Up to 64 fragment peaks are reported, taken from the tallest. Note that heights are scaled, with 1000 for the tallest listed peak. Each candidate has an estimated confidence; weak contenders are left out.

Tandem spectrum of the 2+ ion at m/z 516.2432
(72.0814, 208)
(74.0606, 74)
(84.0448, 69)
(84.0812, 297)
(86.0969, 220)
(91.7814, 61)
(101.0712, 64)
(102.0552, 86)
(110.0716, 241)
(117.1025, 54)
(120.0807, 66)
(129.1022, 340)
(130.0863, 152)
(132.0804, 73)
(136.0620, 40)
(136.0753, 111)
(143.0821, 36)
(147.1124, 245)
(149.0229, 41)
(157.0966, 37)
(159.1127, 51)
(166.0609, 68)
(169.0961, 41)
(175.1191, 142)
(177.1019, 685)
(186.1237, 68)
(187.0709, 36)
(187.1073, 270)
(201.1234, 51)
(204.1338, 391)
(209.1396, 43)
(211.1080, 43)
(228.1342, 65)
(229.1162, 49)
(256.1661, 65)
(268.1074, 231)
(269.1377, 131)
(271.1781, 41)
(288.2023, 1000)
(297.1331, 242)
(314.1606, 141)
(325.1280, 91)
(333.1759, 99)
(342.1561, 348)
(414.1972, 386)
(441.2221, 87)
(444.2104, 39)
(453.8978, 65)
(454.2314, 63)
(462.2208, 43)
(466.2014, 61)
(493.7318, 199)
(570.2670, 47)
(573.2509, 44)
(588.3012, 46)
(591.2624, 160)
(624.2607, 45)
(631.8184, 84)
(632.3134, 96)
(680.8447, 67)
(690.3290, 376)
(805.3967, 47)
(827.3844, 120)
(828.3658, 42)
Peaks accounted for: 147.11 -> y1 +K | 204.13 -> y2 +G | 333.18 -> y3 +E | 462.22 -> y4 +E | 591.26 -> y5 +E | 690.33 -> y6 +V | 827.38 -> y7 +H | 414.20 -> y7²⁺ | 342.16 -> b2 +[Carbamidomethyl]-FH | 441.22 -> b3 +V | 570.27 -> b4 +E | 129.10 -> y1-H2O | 130.09 -> y1-NH3 | 186.12 -> y2-H2O | 187.11 -> y2-NH3 | 444.21 -> y4-H2O | 573.25 -> y5-H2O | 177.10 -> a1 | 314.16 -> a2 | 187.07 -> int(EG) | 201.12 -> int(VE-CO) | 211.11 -> int(VE-H2O) | 229.12 -> int(VE) | 72.08 -> imm(V) | 84.04 -> imm(E-H2O) | 84.08 -> imm(K-NH3) | 102.06 -> imm(E) | 110.07 -> imm(H) | 120.08 -> imm(F)
First choice: [Carbamidomethyl]-FHVEEEGK, 90%
Mods: carbamidomethylation on the N-terminus | Chemical formula: C45H66N12O16 | Calculated monoisotopic mass: 1030.4720 Da | Precursor error: -0.1 ppm | Matched intensity: 57% | Cleavages seen: 7 of 7 | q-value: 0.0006 | Neutral mass: 1030.472 Da

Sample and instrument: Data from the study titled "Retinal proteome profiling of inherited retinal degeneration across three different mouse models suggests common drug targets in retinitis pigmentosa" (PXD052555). Source species: Mus musculus. The sample: material: retina; genotype: wild type; health: healthy; time: postnatal day 38; setting: dark rearing to postnatal day 28, then cyclic light rearing for 9 days; sex: female. Proteins were subjected to digestion with trypsin. Note that the data were acquired on Q Exactive with HCD fragmentation.